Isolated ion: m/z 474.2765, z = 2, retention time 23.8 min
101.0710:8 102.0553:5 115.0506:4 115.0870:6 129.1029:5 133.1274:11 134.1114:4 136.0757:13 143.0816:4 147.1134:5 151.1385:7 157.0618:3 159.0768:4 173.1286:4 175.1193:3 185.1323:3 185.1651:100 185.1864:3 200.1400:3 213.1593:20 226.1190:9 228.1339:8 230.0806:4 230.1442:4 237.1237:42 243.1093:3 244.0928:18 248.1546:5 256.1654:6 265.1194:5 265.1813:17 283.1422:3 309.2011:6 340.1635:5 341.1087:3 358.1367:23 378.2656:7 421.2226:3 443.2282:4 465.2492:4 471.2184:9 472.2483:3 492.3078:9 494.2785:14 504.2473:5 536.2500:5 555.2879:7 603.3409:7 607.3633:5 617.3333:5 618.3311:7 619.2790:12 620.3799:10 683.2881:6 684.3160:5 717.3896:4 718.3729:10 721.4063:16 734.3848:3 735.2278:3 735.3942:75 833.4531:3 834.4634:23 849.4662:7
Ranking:
* LVDQNLNK(+4) (prob. 99%)
Monoisotopic mass: 946.5386 Da
Mass error: -0.1 ppm
Cleavages seen: 6 of 7
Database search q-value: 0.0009
Protein: SWI/SNF-related matrix-associated actin-dependent regulator of chromatin subfamily A member 5 (SMARCA5, O60264)
Residues: 637-644
Precursor neutral mass: 946.538 Da
Assigned peaks:
101.0710 8 immonium Q
102.0553 5 ?
115.0506 4 ?
115.0870 6 ?
129.1029 5 ?
133.1274 11 y1-H2O
134.1114 4 y1-NH3
136.0757 13 ?
143.0816 4 ?
147.1134 5 ?
151.1385 7 y1
157.0618 3 ?
159.0768 4 ?
173.1286 4 ?
175.1193 3 ?
185.1323 3 ?
185.1651 100 a2
185.1864 3 ?
200.1400 3 internal-NL-CO
213.1593 20 b2
226.1190 9 ?
228.1339 8 internal-NL
230.0806 4 ?
230.1442 4 ?
237.1237 42 ?
243.1093 3 internal-QN
244.0928 18 internal-DQ
248.1546 5 y2-NH3
256.1654 6 ?
265.1194 5 ?
265.1813 17 y2
283.1422 3 ?
309.2011 6 ?
340.1635 5 ?
341.1087 3 ?
358.1367 23 internal-DQN
378.2656 7 y3
421.2226 3 ?
443.2282 4 ?
465.2492 4 ?
471.2184 9 internal-DQNL
472.2483 3 ?
492.3078 9 y4
494.2785 14 ?
504.2473 5 ?
536.2500 5 ?
555.2879 7 ?
603.3409 7 y5-NH3
607.3633 5 ?
617.3333 5 ?
618.3311 7 ?
619.2790 12 ?
620.3799 10 ?
683.2881 6 ?
684.3160 5 ?
717.3896 4 y6-H2O
718.3729 10 y6-NH3
721.4063 16 ?
734.3848 3 ?
735.2278 3 ?
735.3942 75 y6
833.4531 3 ?
834.4634 23 y7
849.4662 7 ?

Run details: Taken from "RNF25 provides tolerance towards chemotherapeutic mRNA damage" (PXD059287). The sample was taken from Homo sapiens. Sample conditions: strain: HAP1; material: cells; dose: 5 µM; time: 4 hours; extract: diGly (ubiquitin remnant) peptide enrichment. Protein digestion was performed with trypsin. Mass spectrometer: Q Exactive Plus. Fragmentation method: HCD.